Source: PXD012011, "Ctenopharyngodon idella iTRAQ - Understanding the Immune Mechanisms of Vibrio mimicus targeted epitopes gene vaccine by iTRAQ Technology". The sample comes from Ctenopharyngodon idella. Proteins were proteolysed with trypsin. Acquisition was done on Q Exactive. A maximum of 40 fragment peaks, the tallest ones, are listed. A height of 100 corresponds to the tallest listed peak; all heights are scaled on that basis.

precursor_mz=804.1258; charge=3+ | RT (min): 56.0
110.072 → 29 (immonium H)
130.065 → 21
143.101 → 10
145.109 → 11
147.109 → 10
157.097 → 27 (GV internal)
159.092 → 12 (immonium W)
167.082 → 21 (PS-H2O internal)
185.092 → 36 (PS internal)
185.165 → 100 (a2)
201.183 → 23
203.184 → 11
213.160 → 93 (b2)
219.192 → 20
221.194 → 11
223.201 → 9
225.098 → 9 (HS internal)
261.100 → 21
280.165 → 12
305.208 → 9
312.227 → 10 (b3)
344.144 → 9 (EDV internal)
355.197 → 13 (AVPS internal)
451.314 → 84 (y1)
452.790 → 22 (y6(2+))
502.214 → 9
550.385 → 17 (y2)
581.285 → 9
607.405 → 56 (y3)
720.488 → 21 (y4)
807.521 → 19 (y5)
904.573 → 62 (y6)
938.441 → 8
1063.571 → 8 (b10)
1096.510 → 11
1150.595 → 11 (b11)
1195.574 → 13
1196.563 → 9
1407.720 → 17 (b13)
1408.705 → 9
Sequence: VLVSAEDVLHSWAVPSLGVK[iTRAQ8plex]
Confidence in the match: 99%
Precursor error: -0.8 ppm; Intensity explained: 74%; Cleavages seen: 11 of 19; Residues the ladder does not order: V1-L2, S4-H10, W12-A13